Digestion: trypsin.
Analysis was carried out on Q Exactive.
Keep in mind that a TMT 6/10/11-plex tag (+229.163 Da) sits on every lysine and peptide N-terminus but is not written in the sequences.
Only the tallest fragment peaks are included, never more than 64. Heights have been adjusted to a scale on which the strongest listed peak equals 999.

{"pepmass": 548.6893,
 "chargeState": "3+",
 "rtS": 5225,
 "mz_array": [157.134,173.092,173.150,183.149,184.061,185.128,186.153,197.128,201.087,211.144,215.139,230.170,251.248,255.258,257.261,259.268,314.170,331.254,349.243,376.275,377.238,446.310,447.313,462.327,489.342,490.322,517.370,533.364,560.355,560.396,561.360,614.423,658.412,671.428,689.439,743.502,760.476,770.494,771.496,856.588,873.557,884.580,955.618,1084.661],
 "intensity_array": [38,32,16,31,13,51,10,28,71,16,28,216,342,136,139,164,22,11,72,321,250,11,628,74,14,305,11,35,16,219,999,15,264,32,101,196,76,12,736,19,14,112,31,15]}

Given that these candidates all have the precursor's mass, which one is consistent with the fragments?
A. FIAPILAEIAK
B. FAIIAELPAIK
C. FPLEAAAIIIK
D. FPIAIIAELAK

A - FIAPILAEIAK. Matches among the b and y ions: 14 for A, 5 for B, 2 for C and 12 for D.

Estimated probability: 99%
Assigned peaks:
- 157.13: internal-IA-CO
- 173.09: internal-AE-CO
- 183.15: internal-PI-CO
- 185.13: internal-IA
- 201.09: internal-AE
- 211.14: internal-PI
- 230.17: whole tag
- 314.17: internal-LAE
- 349.24: a1+
- 376.28: y1+
- 377.24: b1+
- 447.31: y2+
- 462.33: a2+
- 490.32: b2+
- 533.36: a3+
- 560.40: y3+
- 561.36: b3+
- 658.41: b4+
- 671.43: y4-H2O+
- 689.44: y4+
- 743.50: a5+
- 760.48: y5+
- 771.50: b5+
- 856.59: a6+
- 873.56: y6+
- 884.58: b6+
- 955.62: b7+
- 1084.66: b8+